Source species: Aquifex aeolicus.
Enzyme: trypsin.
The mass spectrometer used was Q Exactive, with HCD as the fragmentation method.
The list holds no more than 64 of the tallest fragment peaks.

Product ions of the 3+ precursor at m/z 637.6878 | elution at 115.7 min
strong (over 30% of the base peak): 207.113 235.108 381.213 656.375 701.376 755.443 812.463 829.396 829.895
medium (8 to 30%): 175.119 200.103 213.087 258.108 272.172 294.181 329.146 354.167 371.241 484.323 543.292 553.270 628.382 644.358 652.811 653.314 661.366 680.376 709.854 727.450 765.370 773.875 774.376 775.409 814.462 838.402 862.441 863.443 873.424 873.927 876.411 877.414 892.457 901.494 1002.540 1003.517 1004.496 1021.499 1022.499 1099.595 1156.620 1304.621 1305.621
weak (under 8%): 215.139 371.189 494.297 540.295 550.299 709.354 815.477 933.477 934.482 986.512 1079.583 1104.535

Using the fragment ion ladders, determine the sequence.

Precursor neutral mass is 1910.042 Da (m/z 637.6878, charge state 3+).

y series, read from the C-terminus, beginning at water plus a proton (19.018):
y1 175.119: +156.101 = R
y2 272.172: +97.053 = P
y3 371.241: +99.069 = V
y4 484.323: +113.082 = L/I
y5 644.358: +160.035 = C(+57.02)
y6 701.376: +57.018 = G
y7 814.462: +113.086 = L/I
y8 901.494: +87.032 = S
y9 1002.540: +101.046 = T
y10 1099.595: +97.055 = P
y11 1156.620: +57.025 = G
Between the last y ion and the whole peptide (MH+): 754.43 = residues not identified by this step

b ladder (N-terminus first), start = proton (1.007):
b? 543.292: +542.285 = residues not identified by this step
b? 656.375: +113.083 = L/I
b? 755.443: +99.068 = V
b? 812.463: +57.020 = G

Reading, N- to C-terminus: <542.285>LVGPTSLGC(+57.02)LVPR (unresolved stretches are given as masses). L is written for L/I.

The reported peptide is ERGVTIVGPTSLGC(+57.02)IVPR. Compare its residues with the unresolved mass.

542.285 Da is ERGVT, whose residues add up to 542.281.
Its calculated mass is 1910.041 Da, and the precursor gives 1910.042.

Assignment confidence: 0.99
Annotated peaks: 175.119 -> y1; 272.172 -> y2; 371.241 -> y3; 484.323 -> y4; 644.358 -> y5; 701.376 -> y6; 814.462 -> y7; 901.494 -> y8; 1002.540 -> y9; 1099.595 -> y10; 550.299 -> y10^2; 1156.620 -> y11; 543.292 -> b5; 656.375 -> b6; 755.443 -> b7; 812.463 -> b8; 1079.583 -> b11-H2O; 540.295 -> b11-H2O^2; 628.382 -> a6; 727.450 -> a7
Likely also present: NKELEFDVASNPEFLR (3+, m/z 636.65): 661.366 -> y5; 775.409 -> y6; 862.441 -> y7; 876.411 -> b7; 933.477 -> y8